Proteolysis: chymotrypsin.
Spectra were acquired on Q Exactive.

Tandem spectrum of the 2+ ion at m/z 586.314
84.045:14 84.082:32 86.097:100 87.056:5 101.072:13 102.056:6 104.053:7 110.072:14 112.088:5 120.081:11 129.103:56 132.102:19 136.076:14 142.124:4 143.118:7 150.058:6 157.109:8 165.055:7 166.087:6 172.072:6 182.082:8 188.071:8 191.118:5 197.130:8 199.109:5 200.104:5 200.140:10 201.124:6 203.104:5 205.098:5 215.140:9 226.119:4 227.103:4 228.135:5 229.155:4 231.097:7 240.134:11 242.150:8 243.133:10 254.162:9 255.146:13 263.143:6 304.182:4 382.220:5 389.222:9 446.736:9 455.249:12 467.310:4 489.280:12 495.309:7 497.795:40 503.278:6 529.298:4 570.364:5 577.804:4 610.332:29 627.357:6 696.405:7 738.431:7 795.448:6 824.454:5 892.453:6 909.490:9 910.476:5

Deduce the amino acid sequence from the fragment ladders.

Precursor record: m/z 586.314 | charge 2+ | neutral mass 1170.613 Da.

b-ion ladder, read starting at the N-terminus, from a single proton (1.007):
b2 254.162: +253.155 = a gap (could be P + R, in either order)
b3 382.220: +128.058 = Q
b4 495.309: +113.089 = L/I
b5 610.332: +115.023 = D
b6 738.431: +128.099 = K
b7 795.448: +57.017 = G
b8 909.490: +114.042 = N
Between the last b ion and the whole peptide (MH+ - H2O): 244.12 = a gap (could be F + P, or L/I + M, in either order)

The steps fix <gap 253.155>QLDKGN<gap 244.12>, where a mass stands for residues that they leave open. I and L are not distinguished.

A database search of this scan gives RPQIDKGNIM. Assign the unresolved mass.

253.155 = RP (calculated 253.154)
244.12 = IM (calculated 244.125)
Peptide mass: 1170.618 Da (calculated).

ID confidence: 90%
Annotated peaks:
* 84.045 = imm Q-NH3
* 84.082 = imm K-NH3
* 86.097 = imm L/I
* 87.056 = imm N
* 101.072 = imm Q
* 104.053 = imm M
* 112.088 = imm R-NH3
* 150.058 = y1+
* 254.162 = b2+
* 263.143 = y2+
* 382.220 = b3+
* 389.222 = b7-H2O++
* 446.736 = b8-NH3++
* 455.249 = b8++
* 467.310 = a4+
* 495.309 = b4+
* 503.278 = b9-NH3++
* 577.804 = precursor-NH3++
* 610.332 = b5+
* 738.431 = b6+
* 795.448 = b7+
* 892.453 = b8-NH3+
* 909.490 = b8+